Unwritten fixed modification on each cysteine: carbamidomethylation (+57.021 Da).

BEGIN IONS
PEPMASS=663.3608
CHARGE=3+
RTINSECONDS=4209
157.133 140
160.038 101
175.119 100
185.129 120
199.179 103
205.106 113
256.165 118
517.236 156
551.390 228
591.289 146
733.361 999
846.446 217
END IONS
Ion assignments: a2 = 157.133, b2 = 185.129, b3 = 256.165, y4-NH3 = 517.236, y5 = 591.289, y7 = 733.361, y8 = 846.446
Likeliest peptide: IAALQAFADQLIAAGH[+15.9949]YAK (speculative)
Observed mass: 1987.061 Da

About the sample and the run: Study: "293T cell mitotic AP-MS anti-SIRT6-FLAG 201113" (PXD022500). Source species: Homo sapiens. Recorded for this sample: strain: HEK293T; material: cells; treatment: paclitaxel (mitotic arrest); time: mitosis; medium: DMEM with 10% fetal bovine serum; extract: anti-FLAG immunoprecipitation, in-gel digest. Proteolysis: trypsin. Peptides were fragmented with HCD and the spectra were recorded on Q Exactive HF.